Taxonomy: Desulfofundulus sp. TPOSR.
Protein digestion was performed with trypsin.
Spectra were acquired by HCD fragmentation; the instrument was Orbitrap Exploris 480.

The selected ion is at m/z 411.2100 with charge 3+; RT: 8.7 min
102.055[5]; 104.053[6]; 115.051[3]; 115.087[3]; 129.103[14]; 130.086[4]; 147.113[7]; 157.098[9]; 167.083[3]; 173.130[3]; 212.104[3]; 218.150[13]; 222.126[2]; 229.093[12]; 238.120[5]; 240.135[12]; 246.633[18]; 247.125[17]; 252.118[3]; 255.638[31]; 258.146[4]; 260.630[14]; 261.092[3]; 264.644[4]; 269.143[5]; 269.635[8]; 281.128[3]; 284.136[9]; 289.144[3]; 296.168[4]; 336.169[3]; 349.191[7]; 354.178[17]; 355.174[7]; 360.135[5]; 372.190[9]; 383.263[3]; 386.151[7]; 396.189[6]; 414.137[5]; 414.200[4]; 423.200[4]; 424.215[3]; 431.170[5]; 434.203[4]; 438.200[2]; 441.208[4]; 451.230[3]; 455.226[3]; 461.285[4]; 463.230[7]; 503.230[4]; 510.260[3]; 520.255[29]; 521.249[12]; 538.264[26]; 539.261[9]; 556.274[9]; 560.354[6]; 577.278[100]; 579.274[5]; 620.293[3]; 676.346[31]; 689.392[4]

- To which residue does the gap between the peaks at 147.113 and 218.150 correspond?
  The separation is 71.037, consistent with alanine (A) at residue mass 71.037.

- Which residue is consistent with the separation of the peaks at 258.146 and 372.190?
  The gap is 114.044, which matches asparagine (N), residue mass 114.043.

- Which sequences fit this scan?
  #1 EKNPSVGGNMAK	0.99

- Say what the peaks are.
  [(147.113, "y1"), (218.150, "y2"), (349.191, "y3"), (463.230, "y4"), (520.255, "y5"), (260.630, "y5 2+"), (577.278, "y6"), (289.144, "y6 2+"), (676.346, "y7"), (258.146, "b2"), (372.190, "b3"), (556.274, "b5"), (129.103, "y1-H2O"), (130.086, "y1-NH3"), (503.230, "y5-NH3"), (252.118, "y5-NH3 2+"), (240.135, "b2-H2O"), (354.178, "b3-H2O"), (451.230, "b4-H2O"), (538.264, "b5-H2O"), (269.635, "b5-H2O 2+"), (102.055, "a1"), (115.051, "internal-GG"), (157.098, "internal-VG"), (212.104, "internal-NP"), (229.093, "internal-GGN"), (360.135, "internal-GGNM"), (104.053, "imm M")]